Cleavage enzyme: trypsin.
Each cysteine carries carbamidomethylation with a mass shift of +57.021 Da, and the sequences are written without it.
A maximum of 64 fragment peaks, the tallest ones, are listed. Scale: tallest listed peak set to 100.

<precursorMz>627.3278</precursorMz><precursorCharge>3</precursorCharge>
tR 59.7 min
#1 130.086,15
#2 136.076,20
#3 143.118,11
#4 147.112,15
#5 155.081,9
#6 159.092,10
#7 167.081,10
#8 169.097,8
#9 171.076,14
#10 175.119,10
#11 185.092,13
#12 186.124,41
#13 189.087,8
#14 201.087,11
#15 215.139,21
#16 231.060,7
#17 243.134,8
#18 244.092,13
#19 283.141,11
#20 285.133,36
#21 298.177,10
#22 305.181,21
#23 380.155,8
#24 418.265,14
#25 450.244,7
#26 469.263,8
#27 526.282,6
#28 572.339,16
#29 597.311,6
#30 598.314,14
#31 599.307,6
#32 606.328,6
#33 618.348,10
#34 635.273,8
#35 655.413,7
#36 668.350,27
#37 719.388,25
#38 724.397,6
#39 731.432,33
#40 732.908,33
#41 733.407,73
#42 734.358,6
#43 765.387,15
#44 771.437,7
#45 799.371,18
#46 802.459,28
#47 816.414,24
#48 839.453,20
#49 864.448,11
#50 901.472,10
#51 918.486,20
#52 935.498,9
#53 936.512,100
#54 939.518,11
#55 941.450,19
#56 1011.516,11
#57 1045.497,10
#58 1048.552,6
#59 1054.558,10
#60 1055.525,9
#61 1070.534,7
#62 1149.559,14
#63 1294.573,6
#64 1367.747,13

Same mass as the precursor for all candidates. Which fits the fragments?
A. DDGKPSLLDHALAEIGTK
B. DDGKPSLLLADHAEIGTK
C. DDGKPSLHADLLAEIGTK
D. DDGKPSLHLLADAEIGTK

DDGKPSLLDHALAEIGTK (A).

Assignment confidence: firm
Assignments: 130.086 (y1-NH3), 147.112 (y1), 231.060 (b2), 298.177 (int(PSL)), 305.181 (y3), 418.265 (y4), 526.282 (int(PSLLD)), 618.348 (y6), 724.397 (y14-NH3^2+), 731.432 (y7), 732.908 (y14^2+), 802.459 (y8), 939.518 (y9), 941.450 (b9), 1054.558 (y10), 1149.559 (b11), 1367.747 (y13)